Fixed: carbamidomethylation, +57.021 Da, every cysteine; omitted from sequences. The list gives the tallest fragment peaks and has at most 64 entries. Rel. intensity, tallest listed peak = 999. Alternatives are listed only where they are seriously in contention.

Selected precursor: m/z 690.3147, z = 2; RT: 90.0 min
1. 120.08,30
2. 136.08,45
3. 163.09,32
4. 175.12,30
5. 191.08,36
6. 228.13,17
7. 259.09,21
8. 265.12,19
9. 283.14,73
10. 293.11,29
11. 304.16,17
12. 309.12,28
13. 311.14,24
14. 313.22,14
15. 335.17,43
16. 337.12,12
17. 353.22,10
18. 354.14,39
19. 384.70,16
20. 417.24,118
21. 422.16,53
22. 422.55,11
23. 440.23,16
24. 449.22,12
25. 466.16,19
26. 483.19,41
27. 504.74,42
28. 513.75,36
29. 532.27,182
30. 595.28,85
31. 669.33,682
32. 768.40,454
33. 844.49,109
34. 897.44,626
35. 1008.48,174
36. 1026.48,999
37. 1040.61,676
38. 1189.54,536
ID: (+43.01)-FYEEVHDLER
Reliability: leaning
Precursor neutral mass: 1378.615 Da
Assignments: 120.08 F immonium, 136.08 Y immonium, 163.09 a1, 175.12 y1, 191.08 b1, 259.09 int EE, 265.12 int YE-CO, 293.11 int YE, 304.16 y2, 335.17 y5^2+, 354.14 b2, 384.70 y6^2+, 417.24 y3, 422.16 int YEE, 449.22 y7^2+, 483.19 b3, 504.74 y8-H2O^2+, 513.75 y8^2+, 532.27 y4, 595.28 y9^2+, 669.33 y5, 768.40 y6, 897.44 y7, 1026.48 y8, 1189.54 y9

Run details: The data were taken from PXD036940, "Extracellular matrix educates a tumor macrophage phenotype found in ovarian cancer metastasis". The material is from Homo sapiens. The study asks whether the tumor extracellular matrix directly educates tumor-associated macrophage phenotypes in ovarian cancer omental metastasis. Patient metastatic tissues were decellularized, and their ECM composition was profiled by ECM-focused proteomics; these profiles were grouped into ECM composition groups and related to disease score and immune cell counts. Monocytes were then cultured on the decellularized tissues. Sample conditions: clinical group: ovarian cancer metastasis; extract: ECM enrichment, urea solubilization, trypsin digest. Protease used: trypsin. What were the spectra measured on? Q Exactive.